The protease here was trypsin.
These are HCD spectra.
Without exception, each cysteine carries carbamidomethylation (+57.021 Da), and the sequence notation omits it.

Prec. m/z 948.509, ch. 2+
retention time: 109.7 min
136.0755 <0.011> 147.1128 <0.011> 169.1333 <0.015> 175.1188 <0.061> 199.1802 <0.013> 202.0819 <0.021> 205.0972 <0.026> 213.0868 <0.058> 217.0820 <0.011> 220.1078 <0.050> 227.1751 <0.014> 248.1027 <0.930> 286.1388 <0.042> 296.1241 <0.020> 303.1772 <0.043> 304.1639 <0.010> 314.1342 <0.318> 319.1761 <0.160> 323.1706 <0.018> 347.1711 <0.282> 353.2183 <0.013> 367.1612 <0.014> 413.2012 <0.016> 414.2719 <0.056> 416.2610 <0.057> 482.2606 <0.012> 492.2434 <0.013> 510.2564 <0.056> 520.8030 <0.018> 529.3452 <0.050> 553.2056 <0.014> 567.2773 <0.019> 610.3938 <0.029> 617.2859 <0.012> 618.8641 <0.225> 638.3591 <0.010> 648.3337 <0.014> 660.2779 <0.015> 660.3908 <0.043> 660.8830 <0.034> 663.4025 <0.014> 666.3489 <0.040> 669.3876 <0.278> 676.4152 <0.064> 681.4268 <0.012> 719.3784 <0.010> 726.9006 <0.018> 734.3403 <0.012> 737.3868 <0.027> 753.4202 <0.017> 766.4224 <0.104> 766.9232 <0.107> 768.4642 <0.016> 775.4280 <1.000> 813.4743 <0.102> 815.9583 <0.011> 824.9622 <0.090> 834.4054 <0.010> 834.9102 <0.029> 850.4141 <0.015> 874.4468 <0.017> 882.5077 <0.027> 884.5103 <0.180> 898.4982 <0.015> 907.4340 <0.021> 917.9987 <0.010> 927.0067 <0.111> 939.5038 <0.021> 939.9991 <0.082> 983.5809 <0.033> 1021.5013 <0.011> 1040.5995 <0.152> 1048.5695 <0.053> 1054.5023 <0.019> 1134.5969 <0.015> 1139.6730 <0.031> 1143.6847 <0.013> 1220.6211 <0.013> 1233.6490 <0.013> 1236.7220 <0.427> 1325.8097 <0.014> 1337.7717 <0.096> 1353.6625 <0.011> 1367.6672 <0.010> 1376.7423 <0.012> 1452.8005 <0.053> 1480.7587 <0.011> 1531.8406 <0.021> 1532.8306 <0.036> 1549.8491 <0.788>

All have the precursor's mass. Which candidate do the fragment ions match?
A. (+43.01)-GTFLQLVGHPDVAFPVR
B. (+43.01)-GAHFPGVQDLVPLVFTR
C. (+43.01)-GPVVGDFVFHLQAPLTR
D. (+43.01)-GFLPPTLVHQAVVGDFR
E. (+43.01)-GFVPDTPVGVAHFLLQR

Final answer: E, (+43.01)-GFVPDTPVGVAHFLLQR. The number of matched b and y ions is 3 for A, 3 for B, 2 for C, 4 for D and 25 for E.

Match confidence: confident, 99%
Ions assigned:
y1: 175.12
int. LL-CO: 199.18
int. PD: 213.09
int. DT: 217.08
a2: 220.11
int. LL: 227.18
b2: 248.10
int. PDT-H2O: 296.12
y2: 303.18
int. PDT: 314.13
a3: 319.18
b3: 347.17
int. PVGV: 353.22
int. VPDT: 413.20
y3: 416.26
int. PDTPV: 510.26
y9++: 520.80
y4: 529.35
int. PDTPVG: 567.28
y11++: 618.86
y12++: 669.39
y5: 676.42
y13++: 726.90
y14-H2O++: 766.42
y14-H2O++ M+1: 766.92
y14++: 775.43
y6: 813.47
y15-H2O++: 815.96
y15++: 824.96
y7: 884.51
y16++: 898.50
p-H2O++: 939.50
p-NH3++: 940.00
y8: 983.58
y9: 1040.60
y10: 1139.67
y11: 1236.72
y12: 1337.77
b13: 1367.67
y13: 1452.80
b14: 1480.76
y14-H2O: 1531.84
y14-NH3: 1532.83
y14: 1549.85